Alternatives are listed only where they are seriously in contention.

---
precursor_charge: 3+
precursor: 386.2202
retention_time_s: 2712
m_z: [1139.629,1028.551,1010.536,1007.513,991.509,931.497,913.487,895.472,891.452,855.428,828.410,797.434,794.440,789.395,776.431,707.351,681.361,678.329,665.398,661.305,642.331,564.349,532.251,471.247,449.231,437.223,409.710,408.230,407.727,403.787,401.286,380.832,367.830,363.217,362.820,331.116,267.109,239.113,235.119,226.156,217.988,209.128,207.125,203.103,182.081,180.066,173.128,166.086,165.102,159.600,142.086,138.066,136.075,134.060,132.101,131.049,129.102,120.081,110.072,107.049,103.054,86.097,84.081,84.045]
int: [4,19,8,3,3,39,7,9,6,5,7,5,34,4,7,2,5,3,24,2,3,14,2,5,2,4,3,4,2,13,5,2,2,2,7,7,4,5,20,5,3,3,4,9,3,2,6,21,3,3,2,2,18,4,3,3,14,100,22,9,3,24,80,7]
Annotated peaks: 84.045 Imm-E-H2O, 84.081 Imm-K-NH3, 86.097 Imm-L/I, 110.072 Imm-H, 132.101 y1, 136.075 Imm-Y, 209.128 b2-NH3, 226.156 b2, 363.217 b3, 401.286 y3, 564.349 y4, 665.398 y5, 776.431 y6-H2O, 794.440 y6, 913.487 y7-H2O, 931.497 y7, 1010.536 y8-H2O, 1028.551 y8
First choice: KPHETYRLL, 99%
Modifications: none
Elemental formula: C53H85N15O14
Monoisotopic mass: 1155.6400 Da
Mass error: -1.1 ppm
Share of listed intensity explained: 49%
Backbone bonds with an ion: 7 of 8
Species: Homo sapiens

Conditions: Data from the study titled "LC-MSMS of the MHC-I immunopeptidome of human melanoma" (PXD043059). The sample comes from Homo sapiens. Experimental condition: extract: MHC class I immunoprecipitated peptides. The workflow contained no protease digestion step. Instrument of acquisition: orbitrap.